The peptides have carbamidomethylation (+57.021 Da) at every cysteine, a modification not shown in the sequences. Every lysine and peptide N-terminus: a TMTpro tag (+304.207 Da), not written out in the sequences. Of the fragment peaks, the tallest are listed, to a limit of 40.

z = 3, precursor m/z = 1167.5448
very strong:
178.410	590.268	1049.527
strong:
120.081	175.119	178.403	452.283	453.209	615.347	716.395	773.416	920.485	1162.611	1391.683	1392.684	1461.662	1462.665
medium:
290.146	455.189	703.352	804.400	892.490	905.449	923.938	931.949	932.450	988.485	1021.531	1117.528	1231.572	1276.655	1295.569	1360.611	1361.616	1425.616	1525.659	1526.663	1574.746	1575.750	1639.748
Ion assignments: 120.081 immonium F, 175.119 y1, 290.146 y2, 452.283 b1, 453.209 y3, 590.268 y4, 615.347 b2, 703.352 y5, 716.395 b3, 773.416 b4, 804.400 y6, 892.490 a5, 905.449 y7, 920.485 b5, 988.485 y8-CH4SO, 1021.531 a6, 1049.527 b6, 1117.528 y9-CH4SO, 1162.611 b7, 1231.572 y10-CH4SO, 1276.655 b8, 1295.569 y10, 1360.611 y11-CH4SO, 1361.616 y11-CH4SO 13C, 1391.683 b9, 1392.684 b9 13C, 1461.662 y12-CH4SO, 1462.665 y12-CH4SO 13C, 1525.659 y12, 1526.663 y12 13C, 1574.746 y13-CH4SO, 1575.750 y13-CH4SO 13C
Match: FYTGFEINDQTGNALTENEM[Oxidation]TTIHYDR, very high, 99%
Chemical formula: C146[13C]7H227N37[15N]2O53S
Matched intensity: 84%
Bond coverage: 18 of 26
Protein: RNA helicase aquarius (AQR, O60306)
Organism: Homo sapiens
Neutral mass: 3499.613 Da
Stretches of unproven order: Q10-L15, T16-E17, N18-M20

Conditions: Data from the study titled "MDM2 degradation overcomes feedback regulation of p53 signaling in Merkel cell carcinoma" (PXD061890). Sample species: Homo sapiens. Peptides were produced with trypsin as the protease. MS2 spectra: HCD, acquired on Orbitrap Fusion Lumos.